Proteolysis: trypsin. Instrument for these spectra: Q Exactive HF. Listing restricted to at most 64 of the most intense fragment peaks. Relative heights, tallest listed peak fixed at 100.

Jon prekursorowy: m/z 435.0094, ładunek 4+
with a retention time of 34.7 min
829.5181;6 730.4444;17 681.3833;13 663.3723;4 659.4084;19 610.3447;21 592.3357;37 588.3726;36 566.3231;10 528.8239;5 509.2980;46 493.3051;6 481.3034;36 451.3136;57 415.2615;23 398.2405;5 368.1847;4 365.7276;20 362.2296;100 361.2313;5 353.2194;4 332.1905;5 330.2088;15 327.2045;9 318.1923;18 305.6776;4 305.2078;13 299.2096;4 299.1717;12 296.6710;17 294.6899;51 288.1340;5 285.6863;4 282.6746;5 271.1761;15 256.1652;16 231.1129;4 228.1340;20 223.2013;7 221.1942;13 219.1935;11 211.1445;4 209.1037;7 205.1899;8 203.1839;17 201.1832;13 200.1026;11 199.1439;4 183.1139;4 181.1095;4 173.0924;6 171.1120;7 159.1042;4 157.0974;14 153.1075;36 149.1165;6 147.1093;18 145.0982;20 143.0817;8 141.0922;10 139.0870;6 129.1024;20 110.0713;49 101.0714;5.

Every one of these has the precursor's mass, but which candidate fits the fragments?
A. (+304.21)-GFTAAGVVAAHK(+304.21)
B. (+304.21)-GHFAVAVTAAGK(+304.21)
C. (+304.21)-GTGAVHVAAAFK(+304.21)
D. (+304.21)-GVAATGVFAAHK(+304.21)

(A)
b and y ions matched: 15 for A, 2 for B, 2 for C and 8 for D.

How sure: 99%
Peak annotations: 110.0713: Imm-H, 129.1024: int. GV-CO, 143.0817: int. AA, 157.0974: int. GV, 171.1120: int. VA, 173.0924: int. TA, 199.1439: int. VV, 200.1026: int. AAG, 209.1037: int. AH, 228.1340: int. AGV, 256.1652: int. GVV, 282.6746: y(9) 4+, 294.6899: y(2) 2+, 299.1717: int. AAGV, 305.2078: intact tag, 330.2088: y(3) 2+, 362.2296: b(1), 365.7276: y(4) 2+, 415.2615: y(5) 2+, 451.3136: y(1), 481.3034: a(2), 493.3051: y(7) 2+, 509.2980: b(2), 528.8239: y(8) 2+, 588.3726: y(2), 592.3357: b(3)-H2O, 610.3447: b(3), 659.4084: y(3), 663.3723: b(4)-H2O, 681.3833: b(4), 730.4444: y(4), 829.5181: y(5)